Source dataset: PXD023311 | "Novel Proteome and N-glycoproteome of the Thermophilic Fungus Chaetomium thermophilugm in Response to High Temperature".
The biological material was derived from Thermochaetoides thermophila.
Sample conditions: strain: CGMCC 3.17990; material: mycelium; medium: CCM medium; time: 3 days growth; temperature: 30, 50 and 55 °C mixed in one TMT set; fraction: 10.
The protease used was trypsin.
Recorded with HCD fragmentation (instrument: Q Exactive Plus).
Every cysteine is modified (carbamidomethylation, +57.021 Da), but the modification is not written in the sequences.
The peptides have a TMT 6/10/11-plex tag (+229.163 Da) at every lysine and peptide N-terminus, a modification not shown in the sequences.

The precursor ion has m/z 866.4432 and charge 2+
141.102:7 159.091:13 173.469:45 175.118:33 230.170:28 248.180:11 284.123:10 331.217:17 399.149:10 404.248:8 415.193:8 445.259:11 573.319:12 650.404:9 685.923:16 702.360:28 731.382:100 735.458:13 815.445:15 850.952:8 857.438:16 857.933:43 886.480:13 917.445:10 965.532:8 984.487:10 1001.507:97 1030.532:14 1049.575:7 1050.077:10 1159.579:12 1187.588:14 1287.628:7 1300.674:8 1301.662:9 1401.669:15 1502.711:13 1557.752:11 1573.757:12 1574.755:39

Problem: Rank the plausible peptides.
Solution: TNQEIADWLQER (prob. 99%)

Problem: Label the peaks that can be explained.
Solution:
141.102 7 unassigned
159.091 13 imm(W)
173.469 45 unassigned
175.118 33 y1
230.170 28 cleaved tag
248.180 11 unassigned
284.123 10 unassigned
331.217 17 b1
399.149 10 unassigned
404.248 8 unassigned
415.193 8 y3-NH3
445.259 11 b2
573.319 12 b3
650.404 9 unassigned
685.923 16 unassigned
702.360 28 b4
731.382 100 y5
735.458 13 unassigned
815.445 15 b5
850.952 8 unassigned
857.438 16 p-H2O(2+)
857.933 43 p-NH3(2+)
886.480 13 b6
917.445 10 y7
965.532 8 unassigned
984.487 10 b7-NH3
1001.507 97 b7
1030.532 14 y8
1049.575 7 unassigned
1050.077 10 unassigned
1159.579 12 y9
1187.588 14 b8
1287.628 7 y10
1300.674 8 b9
1301.662 9 unassigned
1401.669 15 y11
1502.711 13 unassigned
1557.752 11 unassigned
1573.757 12 unassigned
1574.755 39 unassigned